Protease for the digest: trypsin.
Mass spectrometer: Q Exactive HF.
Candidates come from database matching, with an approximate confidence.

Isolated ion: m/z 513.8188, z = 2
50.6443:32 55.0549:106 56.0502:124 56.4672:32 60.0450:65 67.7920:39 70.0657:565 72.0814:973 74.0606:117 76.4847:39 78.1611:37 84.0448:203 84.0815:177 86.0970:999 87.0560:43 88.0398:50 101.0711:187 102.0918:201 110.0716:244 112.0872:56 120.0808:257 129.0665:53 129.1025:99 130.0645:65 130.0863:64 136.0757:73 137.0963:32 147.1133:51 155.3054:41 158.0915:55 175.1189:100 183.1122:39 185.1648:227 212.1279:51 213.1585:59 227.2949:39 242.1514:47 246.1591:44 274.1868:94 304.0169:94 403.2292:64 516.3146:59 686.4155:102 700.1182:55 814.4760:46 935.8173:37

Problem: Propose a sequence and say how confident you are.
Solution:
  VLQGLIEVR (prob. 99%)

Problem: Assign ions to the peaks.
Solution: 175.1189 is y1 | 274.1868 is y2 | 403.2292 is y3 | 516.3146 is y4 | 686.4155 is y6 | 814.4760 is y7 | 213.1585 is b2 | 158.0915 is y1-NH3 | 185.1648 is a2 | 242.1514 is int(LQ) | 72.0814 is imm. V | 84.0448 is imm. E-H2O | 86.0970 is imm. L/I | 101.0711 is imm. Q | 112.0872 is imm. R-NH3

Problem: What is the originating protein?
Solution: Integrator complex subunit 1 (INTS1, Q8N201), residues 1544 to 1552.

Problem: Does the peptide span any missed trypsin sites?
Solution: It has none.